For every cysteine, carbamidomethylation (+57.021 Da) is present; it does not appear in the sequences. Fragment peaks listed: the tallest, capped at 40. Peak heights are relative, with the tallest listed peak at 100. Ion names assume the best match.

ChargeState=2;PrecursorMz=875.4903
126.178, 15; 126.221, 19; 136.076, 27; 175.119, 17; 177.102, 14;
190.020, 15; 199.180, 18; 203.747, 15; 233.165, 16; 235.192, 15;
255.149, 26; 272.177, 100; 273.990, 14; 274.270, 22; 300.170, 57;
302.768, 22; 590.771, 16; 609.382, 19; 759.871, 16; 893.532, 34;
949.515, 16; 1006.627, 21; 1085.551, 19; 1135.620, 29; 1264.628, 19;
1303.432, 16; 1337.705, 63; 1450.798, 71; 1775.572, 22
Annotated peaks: {"175.119": "y1", "272.177": "a2", "300.170": "b2", "609.382": "y5", "893.532": "y8", "1337.705": "y12", "1450.798": "y13"}
Sequence: WLLSDEIANVALHLR
Confidence: highly likely
Formula: C80H128N22O22 | Calculated mass: 1748.9574 Da | Mass error: +5.0 ppm | Explained intensity: 47% | Bonds covered: 5 of 14 | Residues whose order the peaks leave open: W1-L2, S4-I7, A8-V10, A11-L14

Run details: The biological material was derived from Drosophila melanogaster. Dissected flight muscle (30 flies per sample) processed with iST kit (trypsin); peptides separated on 25 cm C18 nanoLC column, 100 min gradient; Q Exactive HF, data-dependent top-10 acquisition, label-free. Sample details: material: flight muscle. For digestion, trypsin was used. MS instrument: Q Exactive HF | fragmentation: HCD.